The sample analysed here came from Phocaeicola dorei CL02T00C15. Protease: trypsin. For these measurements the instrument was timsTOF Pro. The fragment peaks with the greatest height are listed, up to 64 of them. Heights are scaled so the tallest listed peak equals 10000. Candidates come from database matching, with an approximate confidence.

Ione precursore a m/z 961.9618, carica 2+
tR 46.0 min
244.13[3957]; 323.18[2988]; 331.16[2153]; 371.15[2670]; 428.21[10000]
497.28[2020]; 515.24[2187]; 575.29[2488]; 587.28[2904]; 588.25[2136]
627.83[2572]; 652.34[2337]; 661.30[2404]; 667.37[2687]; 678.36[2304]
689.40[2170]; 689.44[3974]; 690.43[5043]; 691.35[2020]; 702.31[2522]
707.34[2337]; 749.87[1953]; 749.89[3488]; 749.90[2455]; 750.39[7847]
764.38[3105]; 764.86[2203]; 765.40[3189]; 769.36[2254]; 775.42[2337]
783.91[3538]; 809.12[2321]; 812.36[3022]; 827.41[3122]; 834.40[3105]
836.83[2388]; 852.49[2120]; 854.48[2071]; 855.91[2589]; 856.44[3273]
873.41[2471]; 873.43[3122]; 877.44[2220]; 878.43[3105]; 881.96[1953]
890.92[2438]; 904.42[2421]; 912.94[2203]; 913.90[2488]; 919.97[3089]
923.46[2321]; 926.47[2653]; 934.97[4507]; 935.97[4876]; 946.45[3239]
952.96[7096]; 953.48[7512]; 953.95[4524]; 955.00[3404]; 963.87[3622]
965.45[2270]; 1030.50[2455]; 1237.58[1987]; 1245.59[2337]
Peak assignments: 952.96 is p-H2O++, 244.13 is y2-NH3, 812.36 is y14++, 587.28 is y5, 702.31 is y6, 1245.59 is y11
Matches:
* VSLYNTPAEVFDPDNNK (confidence 90%)
Measured neutral mass: 1921.909 Da; Stretches of unproven order: V1-L3, Y4-T6, P7-F11, P13-K17